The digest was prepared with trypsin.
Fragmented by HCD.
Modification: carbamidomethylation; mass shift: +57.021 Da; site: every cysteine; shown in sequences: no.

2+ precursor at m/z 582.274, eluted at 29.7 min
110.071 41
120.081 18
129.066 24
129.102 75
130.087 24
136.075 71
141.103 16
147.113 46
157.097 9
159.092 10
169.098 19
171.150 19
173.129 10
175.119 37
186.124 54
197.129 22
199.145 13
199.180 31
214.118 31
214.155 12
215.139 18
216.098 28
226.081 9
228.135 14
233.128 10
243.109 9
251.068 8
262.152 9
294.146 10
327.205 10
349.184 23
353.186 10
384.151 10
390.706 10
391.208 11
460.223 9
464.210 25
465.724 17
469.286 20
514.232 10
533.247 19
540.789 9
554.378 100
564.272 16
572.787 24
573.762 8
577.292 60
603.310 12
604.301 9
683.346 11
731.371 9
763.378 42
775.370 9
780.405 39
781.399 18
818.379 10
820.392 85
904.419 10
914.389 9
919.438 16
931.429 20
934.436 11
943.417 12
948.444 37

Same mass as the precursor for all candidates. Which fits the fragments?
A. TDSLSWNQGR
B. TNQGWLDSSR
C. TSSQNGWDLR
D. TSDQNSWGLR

B (TNQGWLDSSR). The matched b and y ions number 1 for A, 9 for B, 1 for C and 1 for D.

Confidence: 99%
Fragment annotation: [(159.092, "imm(W)"), (175.119, "y1"), (216.098, "b2"), (262.152, "y2"), (349.184, "y3"), (384.151, "b4-NH3"), (464.210, "y4"), (465.724, "y8-H2O++"), (573.762, "precursor-NH3++"), (577.292, "y5"), (763.378, "y6"), (820.392, "y7"), (931.429, "y8-NH3"), (948.444, "y8")]